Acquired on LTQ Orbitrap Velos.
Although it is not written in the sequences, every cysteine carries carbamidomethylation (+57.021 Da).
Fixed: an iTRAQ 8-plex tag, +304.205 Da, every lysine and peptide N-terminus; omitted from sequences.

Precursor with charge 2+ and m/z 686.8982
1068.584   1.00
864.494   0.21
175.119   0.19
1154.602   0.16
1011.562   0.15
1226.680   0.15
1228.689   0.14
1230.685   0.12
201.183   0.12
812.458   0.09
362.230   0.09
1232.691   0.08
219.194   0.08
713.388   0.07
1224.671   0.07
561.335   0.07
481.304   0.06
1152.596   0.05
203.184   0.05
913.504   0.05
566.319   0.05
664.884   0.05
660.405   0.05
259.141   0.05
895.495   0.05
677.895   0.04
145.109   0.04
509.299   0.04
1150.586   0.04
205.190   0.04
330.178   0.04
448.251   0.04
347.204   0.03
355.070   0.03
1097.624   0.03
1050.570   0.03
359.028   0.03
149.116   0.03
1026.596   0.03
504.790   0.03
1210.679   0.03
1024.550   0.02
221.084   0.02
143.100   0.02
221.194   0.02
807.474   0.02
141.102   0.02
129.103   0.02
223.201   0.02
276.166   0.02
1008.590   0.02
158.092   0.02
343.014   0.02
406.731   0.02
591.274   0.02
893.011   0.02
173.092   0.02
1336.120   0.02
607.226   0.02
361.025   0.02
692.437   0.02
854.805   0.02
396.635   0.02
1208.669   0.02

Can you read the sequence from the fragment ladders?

For precursor m/z 686.8982 and charge 2+: neutral mass 1371.782 Da.

With water plus a proton (19.018) as the starting point, the y ladder from the C-terminus reads:
y1 175.119: +156.101 = R
y2 276.166: +101.047 = T
y3 347.204: +71.038 = A
y5 561.335: +214.131 = a mass that would fit L/I + T
y6 660.405: +99.070 = V
y7 807.474: +147.069 = F
y8 864.494: +57.020 = G
y9 1011.562: +147.068 = F
Remainder from the last y ion to MH+: 361.23 = G with the terminal +304.21

Starting from a proton (1.007), the b series reads from the N-terminus:
b1 362.230: +361.223 = G with the terminal +304.21
b2 509.299: +147.069 = F
b3 566.319: +57.020 = G
b4 713.388: +147.069 = F
b5 812.458: +99.070 = V
b6 913.504: +101.046 = T
b7 1026.596: +113.092 = L/I
b8 1097.624: +71.028 = A
Difference between MH+ less water and the last b ion: 257.15 = a mass that would fit R + T

With a calculated mass of 1371.782 Da, GFGFVTLATR is the matched peptide. The masses do not tell L from I, so that choice is not read from the ladders.

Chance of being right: 99%
Peak identities:
mz,ion
158.092,y_1-NH3
175.119,y_1
259.141,y_2-NH3
276.166,y_2
330.178,y_3-NH3
347.204,y_3
362.230,b_1
481.304,a_2
509.299,b_2
561.335,y_5
566.319,b_3
660.405,y_6
677.895,precursor-H2O++
713.388,b_4
807.474,y_7
812.458,b_5
864.494,y_8
895.495,b_6-H2O
913.504,b_6
1008.590,b_7-H2O
1011.562,y_9
1026.596,b_7
1097.624,b_8